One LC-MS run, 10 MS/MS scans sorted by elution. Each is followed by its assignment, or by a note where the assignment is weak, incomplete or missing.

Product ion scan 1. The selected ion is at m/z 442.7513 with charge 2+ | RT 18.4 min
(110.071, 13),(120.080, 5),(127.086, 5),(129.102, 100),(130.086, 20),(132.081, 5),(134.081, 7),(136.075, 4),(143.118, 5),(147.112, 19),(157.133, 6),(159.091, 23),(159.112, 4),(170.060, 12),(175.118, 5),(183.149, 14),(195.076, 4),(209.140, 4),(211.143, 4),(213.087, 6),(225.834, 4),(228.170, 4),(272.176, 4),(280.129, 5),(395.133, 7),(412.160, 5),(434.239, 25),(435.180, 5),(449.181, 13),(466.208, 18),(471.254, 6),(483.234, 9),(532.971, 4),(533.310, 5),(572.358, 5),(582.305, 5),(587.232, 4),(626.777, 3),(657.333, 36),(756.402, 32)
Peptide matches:
* KVWD(-h2o)QVK, strong
Elemental formula: C42H65N11O10
Fragment annotation: y1 (147.11), y4 (471.25), y5 (657.33), y6 (756.40), b2 (228.17), y1-18 (129.10), y1-17 (130.09), b2-17 (211.14), prec-17^2 (434.24), int WD(-h2o)Q (412.16), imm. W (159.09)

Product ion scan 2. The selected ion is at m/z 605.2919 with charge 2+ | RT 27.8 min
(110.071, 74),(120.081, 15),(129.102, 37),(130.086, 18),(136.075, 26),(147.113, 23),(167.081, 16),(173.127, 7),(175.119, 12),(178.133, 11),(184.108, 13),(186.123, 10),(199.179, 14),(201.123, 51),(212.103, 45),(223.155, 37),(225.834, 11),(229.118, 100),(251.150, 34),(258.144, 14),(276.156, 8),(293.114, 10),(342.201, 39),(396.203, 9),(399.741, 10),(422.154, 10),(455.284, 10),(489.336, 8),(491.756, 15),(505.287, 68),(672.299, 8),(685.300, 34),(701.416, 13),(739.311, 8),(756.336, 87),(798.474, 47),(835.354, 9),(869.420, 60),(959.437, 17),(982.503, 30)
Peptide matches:
* HLYEEYVEK, very strong
Elemental formula: C56H80N12O18
Fragment annotation: y1 (147.11), y2 (276.16), y7 (959.44), b2 (251.15), b5 (672.30), b6 (835.35), y1-18 (129.10), y1-17 (130.09), y2-18 (258.14), b3-18 (396.20), a2 (223.16), int YEE (422.15), imm. H (110.07), imm. Y (136.08)

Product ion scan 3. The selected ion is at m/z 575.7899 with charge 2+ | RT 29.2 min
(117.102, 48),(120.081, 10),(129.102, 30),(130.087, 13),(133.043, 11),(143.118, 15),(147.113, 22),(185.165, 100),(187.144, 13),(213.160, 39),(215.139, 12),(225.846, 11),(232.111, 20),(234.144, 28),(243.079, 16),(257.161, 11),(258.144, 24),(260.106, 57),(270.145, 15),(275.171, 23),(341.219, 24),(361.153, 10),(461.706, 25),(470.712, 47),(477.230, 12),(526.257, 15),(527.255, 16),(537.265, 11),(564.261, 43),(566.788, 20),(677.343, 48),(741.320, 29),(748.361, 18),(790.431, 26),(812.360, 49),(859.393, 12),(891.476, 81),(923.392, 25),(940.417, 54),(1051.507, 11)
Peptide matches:
* VC(cam)TLLSNESK, very strong
Elemental formula: C47H83N13O18S | Cleavage: one end was not made by the enzyme
Fragment annotation: y1 (147.11), y2 (234.14), y4 (477.23), y5 (564.26), y6 (677.34), y7 (790.43), y8 (891.48), y9 (1051.51), y9^2 (526.26), b2 (260.11), b3 (361.15), y1-18 (129.10), y1-17 (130.09), a2 (232.11), prec-18^2 (566.79), imm. C(cam) (133.04)

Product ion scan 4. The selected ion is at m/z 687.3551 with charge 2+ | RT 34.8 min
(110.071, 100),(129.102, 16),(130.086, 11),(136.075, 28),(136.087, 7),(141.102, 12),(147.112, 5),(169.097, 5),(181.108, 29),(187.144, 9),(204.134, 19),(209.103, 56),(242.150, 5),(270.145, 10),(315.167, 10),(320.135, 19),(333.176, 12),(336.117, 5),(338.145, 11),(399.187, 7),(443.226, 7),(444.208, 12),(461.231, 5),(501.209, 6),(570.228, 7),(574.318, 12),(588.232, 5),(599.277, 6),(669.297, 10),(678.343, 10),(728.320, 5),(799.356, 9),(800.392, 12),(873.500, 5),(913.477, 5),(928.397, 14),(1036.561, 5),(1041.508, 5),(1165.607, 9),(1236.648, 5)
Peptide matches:
* HAEYSVILQE(cam)K, moderate
Fragment annotation: y1 (147.11), y2 (333.18), y3 (461.23), y4 (574.32), y7 (873.50), y8 (1036.56), y9 (1165.61), y10 (1236.65), b2 (209.10), b3 (338.15), b4 (501.21), b7 (800.39), b8 (913.48), y1-18 (129.10), y1-17 (130.09), y2-18 (315.17), y3-18 (443.23), y3-17 (444.21), b3-18 (320.14), b5-18 (570.23), b6-18 (669.30), a2 (181.11), prec-18^2 (678.34), int LQ (242.15), imm. H (110.07), imm. Y (136.08)

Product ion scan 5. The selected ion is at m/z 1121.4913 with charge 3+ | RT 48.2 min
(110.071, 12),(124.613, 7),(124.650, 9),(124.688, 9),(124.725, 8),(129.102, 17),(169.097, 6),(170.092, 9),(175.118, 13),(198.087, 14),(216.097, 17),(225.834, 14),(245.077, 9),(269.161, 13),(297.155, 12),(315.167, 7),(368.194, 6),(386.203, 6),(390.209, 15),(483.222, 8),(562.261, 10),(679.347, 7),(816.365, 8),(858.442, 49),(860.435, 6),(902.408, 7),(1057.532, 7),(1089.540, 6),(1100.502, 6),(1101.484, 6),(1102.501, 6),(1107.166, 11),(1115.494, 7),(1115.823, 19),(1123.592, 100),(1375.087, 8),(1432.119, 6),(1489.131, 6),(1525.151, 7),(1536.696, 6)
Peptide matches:
* GGTVADLDEQDEETVTAGGK(carb)EDEDPAKGDQSR, very weak
Fragment annotation: y1 (175.12), y3 (390.21), y5 (562.26), y8 (858.44), y10 (1102.50), y15^2 (816.37), y17^2 (902.41), y25^2 (1375.09), y27^2 (1489.13), b3 (216.10), b4 (315.17), b5 (386.20), b11 (1101.48), b3-18 (198.09), b4-18 (297.16), b5-18 (368.19), b6-18 (483.22), prec-18^3 (1115.49), prec-17^3 (1115.82), int PA (169.10), int DE (245.08)

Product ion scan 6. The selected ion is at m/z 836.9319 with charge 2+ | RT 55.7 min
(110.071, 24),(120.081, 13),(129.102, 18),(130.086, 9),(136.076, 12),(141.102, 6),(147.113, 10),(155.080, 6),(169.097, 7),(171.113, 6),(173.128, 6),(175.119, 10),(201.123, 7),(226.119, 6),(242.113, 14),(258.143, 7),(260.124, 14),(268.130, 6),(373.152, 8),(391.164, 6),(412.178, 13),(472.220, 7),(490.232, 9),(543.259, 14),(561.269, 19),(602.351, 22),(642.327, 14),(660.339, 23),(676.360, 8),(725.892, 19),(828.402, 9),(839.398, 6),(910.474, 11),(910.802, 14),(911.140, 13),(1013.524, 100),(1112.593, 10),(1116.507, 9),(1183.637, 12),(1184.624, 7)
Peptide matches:
* SATMVAVPAGADPSTVAK, strong
Elemental formula: C71H121N19O25S | Cleavage: one end was not made by the enzyme
Fragment annotation: y1 (147.11), y6 (602.35), y11 (1013.52), y12 (1112.59), y13 (1183.64), b3 (260.12), b4 (391.16), b5 (490.23), b6 (561.27), b7 (660.34), y1-18 (129.10), y1-17 (130.09), y2-17 (201.12), y9-17 (828.40), b3-18 (242.11), b4-18 (373.15), b5-18 (472.22), b6-18 (543.26), b7-18 (642.33), int PA-28 (141.10), int PA (169.10), int VA (171.11), int PAG (226.12)

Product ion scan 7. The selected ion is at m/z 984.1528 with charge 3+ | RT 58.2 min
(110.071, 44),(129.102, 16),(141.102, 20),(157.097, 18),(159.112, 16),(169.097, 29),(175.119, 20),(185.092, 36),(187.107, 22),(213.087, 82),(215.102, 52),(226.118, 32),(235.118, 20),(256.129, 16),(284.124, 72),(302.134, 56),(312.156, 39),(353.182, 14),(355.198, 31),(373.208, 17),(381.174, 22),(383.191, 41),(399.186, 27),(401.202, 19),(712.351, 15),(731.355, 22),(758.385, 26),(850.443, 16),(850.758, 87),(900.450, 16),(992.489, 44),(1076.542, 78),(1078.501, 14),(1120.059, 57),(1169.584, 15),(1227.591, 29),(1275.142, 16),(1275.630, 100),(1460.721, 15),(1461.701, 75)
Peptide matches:
* VDSVPDVSPAPSPAGIPHGSQTIGN(-nh3)HFQR, very weak
* VDSVPDVSPAPSPAGIPHGSQTIGNHFQ(-nh3)R, very weak
* VDSVPDVSPAPSPAGIPHGSQ(-nh3)TIGNHFQR, very weak
The fragments leave the site open.
Fragment annotation for the leading candidate: y1 (175.12), y11 (1227.59), y13 (1461.70), y13^2 (731.36), y17^2 (900.45), y19^2 (992.49), y21^2 (1076.54), y22^2 (1120.06), y23^2 (1169.58), y25^2 (1275.63), b2 (215.10), b3 (302.13), b4 (401.20), b7 (712.35), b3-18 (284.12), b4-18 (383.19), a2 (187.11), a4 (373.21), int PA-28 (141.10), int SP-28 (157.10), int PA (169.10), int SP (185.09), int PD (213.09), int PAG (226.12), int PH (235.12), int SPA (256.13), int VPD (312.16), int SPAP (353.18), int VSPA (355.20), int DSVP (399.19), imm. H (110.07)

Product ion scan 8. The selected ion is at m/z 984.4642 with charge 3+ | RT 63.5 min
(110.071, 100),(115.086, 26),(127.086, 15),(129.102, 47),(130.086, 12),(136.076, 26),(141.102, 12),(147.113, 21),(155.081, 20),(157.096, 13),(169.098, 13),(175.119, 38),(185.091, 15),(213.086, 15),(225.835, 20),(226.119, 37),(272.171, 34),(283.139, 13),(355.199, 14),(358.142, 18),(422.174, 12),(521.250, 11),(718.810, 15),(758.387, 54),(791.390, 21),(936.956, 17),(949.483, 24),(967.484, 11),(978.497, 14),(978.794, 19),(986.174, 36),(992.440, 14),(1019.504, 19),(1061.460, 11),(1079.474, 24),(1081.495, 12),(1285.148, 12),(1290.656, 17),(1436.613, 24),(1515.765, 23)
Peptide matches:
* TSNHVGN(-nh3)GEISPMEPQGTLDITQQDTAK, very weak
Fragment annotation: y1 (147.11), y7 (791.39), y9 (1019.50), y12 (1290.66), y14 (1515.77), y14^2 (758.39), y17^2 (936.96), b10 (992.44), b11 (1079.47), b14 (1436.61), b14^2 (718.81), y1-18 (129.10), y1-17 (130.09), b4-18 (422.17), b5-18 (521.25), b11-18 (1061.46), prec-17^3 (978.79), int VG (157.10), int SP (185.09), int PQ (226.12), int PQG (283.14), int PME (358.14), imm. H (110.07)

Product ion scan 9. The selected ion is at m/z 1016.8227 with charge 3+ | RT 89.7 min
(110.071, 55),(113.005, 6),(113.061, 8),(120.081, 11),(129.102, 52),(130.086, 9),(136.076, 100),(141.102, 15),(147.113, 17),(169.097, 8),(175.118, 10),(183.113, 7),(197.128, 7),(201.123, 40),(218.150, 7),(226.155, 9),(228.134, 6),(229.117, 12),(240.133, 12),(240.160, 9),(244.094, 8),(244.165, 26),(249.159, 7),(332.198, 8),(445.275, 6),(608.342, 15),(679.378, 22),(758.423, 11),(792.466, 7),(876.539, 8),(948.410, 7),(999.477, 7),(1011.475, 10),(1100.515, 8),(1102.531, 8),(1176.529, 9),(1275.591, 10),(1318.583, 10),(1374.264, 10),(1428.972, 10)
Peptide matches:
* KAM(cam)GISIPSPVMENNFVDLTEDTEEPK, very weak
* (cam)-KAMGISIPSPVMENNFVDLTEDTEEPK, very weak
* K(cam)AMGISIPSPVMENNFVDLTEDTEEPK, very weak
The fragments leave the site open.
Fragment annotation for the leading candidate: y1 (147.11), y2 (244.17), y8 (948.41), y10 (1176.53), y11 (1275.59), b7 (758.42), y1-18 (129.10), y1-17 (130.09), y2-18 (226.16), b2-17 (183.11), imm. F (120.08)

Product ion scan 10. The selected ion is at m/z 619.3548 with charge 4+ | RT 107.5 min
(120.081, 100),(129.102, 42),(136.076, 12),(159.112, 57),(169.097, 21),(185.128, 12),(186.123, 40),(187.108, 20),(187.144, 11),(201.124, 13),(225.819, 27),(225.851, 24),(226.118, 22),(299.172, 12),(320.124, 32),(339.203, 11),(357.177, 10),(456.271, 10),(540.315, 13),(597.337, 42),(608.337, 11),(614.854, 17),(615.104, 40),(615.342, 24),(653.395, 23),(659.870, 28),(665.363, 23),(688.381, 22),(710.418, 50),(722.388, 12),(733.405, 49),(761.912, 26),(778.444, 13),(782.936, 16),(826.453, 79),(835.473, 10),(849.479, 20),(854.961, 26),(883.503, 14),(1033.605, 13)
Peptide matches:
* SVK(cam)PQILSVFGDIALAIGGEFKK, weak
* (cam)-SVKPQILSVFGDIALAIGGEFKK, very weak
The fragments leave the site open.
Fragment annotation for the leading candidate: y5 (608.34), y6 (665.36), y7 (778.44), y8 (849.48), y10 (1033.61), y13^2 (659.87), y14^2 (733.41), y15^2 (782.94), y16^2 (826.45), b2 (187.11), b5 (597.34), b5^2 (299.17), b6 (710.42), y1-18 (129.10), b2-18 (169.10), a2 (159.11), prec-18^4 (614.85), prec-17^4 (615.10), int IA (185.13), int LS (201.12), int PQ (226.12), int FGD (320.12), int PQI (339.20), int GDIA (357.18), imm. F (120.08)

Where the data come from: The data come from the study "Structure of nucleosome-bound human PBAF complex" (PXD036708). The sample was taken from Homo sapiens. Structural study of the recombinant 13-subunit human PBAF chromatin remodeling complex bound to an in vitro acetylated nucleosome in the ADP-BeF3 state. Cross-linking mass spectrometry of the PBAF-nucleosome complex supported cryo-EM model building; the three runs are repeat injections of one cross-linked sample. Digested with trypsin. Tandem mass spectra were obtained on Q Exactive by means of HCD fragmentation.